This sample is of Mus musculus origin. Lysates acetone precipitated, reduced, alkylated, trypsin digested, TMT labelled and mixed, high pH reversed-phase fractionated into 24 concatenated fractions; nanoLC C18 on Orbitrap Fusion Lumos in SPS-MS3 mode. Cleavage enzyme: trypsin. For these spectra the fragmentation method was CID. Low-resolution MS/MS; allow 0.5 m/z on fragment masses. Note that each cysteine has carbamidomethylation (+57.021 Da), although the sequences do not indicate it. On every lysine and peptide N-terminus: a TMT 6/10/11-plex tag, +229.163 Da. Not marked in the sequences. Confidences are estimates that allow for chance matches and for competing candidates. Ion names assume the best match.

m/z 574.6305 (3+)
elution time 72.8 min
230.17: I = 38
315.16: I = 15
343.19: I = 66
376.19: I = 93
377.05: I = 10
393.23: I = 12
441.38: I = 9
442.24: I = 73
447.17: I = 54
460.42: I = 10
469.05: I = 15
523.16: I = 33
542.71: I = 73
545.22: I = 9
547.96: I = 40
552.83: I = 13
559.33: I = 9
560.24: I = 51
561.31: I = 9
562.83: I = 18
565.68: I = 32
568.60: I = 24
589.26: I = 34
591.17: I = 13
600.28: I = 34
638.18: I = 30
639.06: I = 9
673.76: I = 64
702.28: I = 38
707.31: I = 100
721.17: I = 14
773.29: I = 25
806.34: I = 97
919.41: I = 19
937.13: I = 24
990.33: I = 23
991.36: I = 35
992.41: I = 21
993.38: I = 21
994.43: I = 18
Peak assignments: y_1 +K 376.19, y_2 +F 523.16, y_3 +D 638.18, y_4^2+ +F 393.23, y_7^2+ +ETD 565.68, b_4 721.17, b_6 +TD 937.13, b_6^2+ 469.05, b_7^2+ +F 542.71, b_8^2+ +D 600.28, b_9^2+ +F 673.76, b_8-18^2+ 591.17, p-18^3+ 568.60, y_1 13C 377.05, y_3 13C 639.06
Suggested sequence: NFTETDFDFK, probability 99%
Mods: only the fixed ones; Molecular formula: C74[13C]8H118N14[15N]2O24; Theoretical neutral mass: 1720.8714 Da; Error: -1.0 ppm; Share of listed intensity explained: 36%; Bonds covered: 6 of 9; Source protein: Dedicator of cytokinesis protein 3 (Dock3, Q8CIQ7); Taxon: Mus musculus; Stretches of unproven order: N1-T3, T5-D6